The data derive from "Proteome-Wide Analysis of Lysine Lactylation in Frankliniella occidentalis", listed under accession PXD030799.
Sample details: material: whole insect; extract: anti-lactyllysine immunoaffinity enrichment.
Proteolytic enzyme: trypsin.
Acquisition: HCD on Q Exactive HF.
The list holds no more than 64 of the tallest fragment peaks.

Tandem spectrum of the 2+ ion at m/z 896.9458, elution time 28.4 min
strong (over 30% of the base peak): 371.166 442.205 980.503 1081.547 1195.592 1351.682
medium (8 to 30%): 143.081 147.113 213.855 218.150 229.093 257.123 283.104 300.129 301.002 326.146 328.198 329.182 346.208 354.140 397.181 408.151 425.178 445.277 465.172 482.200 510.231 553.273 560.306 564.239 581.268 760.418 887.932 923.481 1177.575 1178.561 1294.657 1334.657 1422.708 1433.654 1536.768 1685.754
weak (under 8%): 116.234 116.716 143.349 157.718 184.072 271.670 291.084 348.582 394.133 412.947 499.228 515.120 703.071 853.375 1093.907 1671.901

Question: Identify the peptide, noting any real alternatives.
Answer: AANNAGVNTGYK[+72.0211]DVQAK
Match probability: 0.90

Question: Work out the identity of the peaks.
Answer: b2 143.08; y1 147.11; y2 218.15; int. NN 229.09; b3 257.12; int. ANN 300.13; y3-H2O 328.20; y3-NH3 329.18; y3 346.21; b4-NH3 354.14; b4 371.17; b5-NH3 425.18; b5 442.21; y4 445.28; b6-NH3 482.20; b6 499.23; y5 560.31; b7-NH3 581.27; y6 760.42; b10-NH3 853.38; precursor-H2O++ 887.93; y7 923.48; y8 980.50; y9 1081.55; y10-H2O 1177.58; y10-NH3 1178.56; y10 1195.59; y11 1294.66; y12-NH3 1334.66; y12 1351.68; y13 1422.71; y14 1536.77

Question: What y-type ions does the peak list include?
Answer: y1, y2, y3, y4, y5, y6, y7, y8, y9, y10, y11, y12, y13 and y14.

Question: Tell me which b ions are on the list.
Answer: b2, b3, b4, b5 and b6.

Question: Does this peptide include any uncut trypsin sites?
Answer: None were missed.